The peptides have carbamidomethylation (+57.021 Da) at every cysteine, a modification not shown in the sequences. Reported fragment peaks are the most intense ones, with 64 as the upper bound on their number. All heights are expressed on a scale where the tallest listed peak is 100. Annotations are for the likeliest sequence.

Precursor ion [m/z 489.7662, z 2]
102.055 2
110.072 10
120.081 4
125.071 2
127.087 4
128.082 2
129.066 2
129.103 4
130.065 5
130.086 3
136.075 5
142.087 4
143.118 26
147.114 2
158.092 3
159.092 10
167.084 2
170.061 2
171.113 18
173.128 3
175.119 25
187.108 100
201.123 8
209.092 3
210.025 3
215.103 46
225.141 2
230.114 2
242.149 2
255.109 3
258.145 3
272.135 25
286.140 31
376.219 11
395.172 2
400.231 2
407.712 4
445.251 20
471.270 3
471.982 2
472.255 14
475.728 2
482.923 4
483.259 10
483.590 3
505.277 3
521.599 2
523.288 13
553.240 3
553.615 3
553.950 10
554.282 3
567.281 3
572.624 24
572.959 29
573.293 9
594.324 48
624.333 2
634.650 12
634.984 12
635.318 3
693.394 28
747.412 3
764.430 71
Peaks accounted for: 147.114: y1 | 376.219: y3 | 523.288: y4 | 594.324: y5 | 693.394: y6 | 764.430: y7 | 215.103: b2 | 286.140: b3 | 129.103: y1-H2O | 130.086: y1-NH3 | 505.277: y4-H2O | 187.108: a2 | 258.145: a3 | 143.118: int. VA-CO | 171.113: int. VA | 230.114: int. TQ | 242.149: int. AVA | 120.081: Imm-F
Rank 1: DVAVAFTQK (0.99)
Intensity explained: 57% | Organism: Homo sapiens | Residues the ladder does not order: D1-V2, T7-Q8

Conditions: This one is from Homo sapiens. Protease: trypsin. For these spectra the fragmentation method was HCD.